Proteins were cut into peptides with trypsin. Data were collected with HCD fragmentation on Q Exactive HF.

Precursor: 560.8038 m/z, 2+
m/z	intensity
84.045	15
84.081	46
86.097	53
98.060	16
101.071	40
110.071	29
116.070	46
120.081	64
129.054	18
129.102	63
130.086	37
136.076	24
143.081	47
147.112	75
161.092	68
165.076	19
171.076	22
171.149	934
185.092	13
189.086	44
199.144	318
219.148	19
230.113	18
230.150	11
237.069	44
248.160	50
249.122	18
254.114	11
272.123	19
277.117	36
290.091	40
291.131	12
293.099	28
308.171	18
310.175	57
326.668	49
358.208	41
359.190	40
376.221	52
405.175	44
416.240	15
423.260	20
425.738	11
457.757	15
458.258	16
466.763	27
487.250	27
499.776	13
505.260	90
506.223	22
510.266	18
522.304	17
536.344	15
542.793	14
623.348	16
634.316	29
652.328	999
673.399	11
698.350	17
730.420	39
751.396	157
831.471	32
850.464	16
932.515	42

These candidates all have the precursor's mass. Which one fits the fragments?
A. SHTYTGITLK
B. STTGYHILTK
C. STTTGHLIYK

Candidate C: STTTGHLIYK. Number of matched b and y ions: 1 for A, 7 for B and 12 for C.

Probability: 99%
Explained peaks: 84.08: Imm-K-17, 86.10: Imm-L/I, 110.07: Imm-H, 129.10: y1-18, 130.09: y1-17, 136.08: Imm-Y, 147.11: y1, 161.09: a2, 171.08: b2-18, 189.09: b2, 272.12: b3-18, 310.18: y2, 416.24: y7^2+, 423.26: y3, 457.76: y8-18^2+, 458.26: y8-18^2+ isotope, 466.76: y8^2+, 536.34: y4, 673.40: y5, 698.35: b7, 730.42: y6, 831.47: y7, 932.52: y8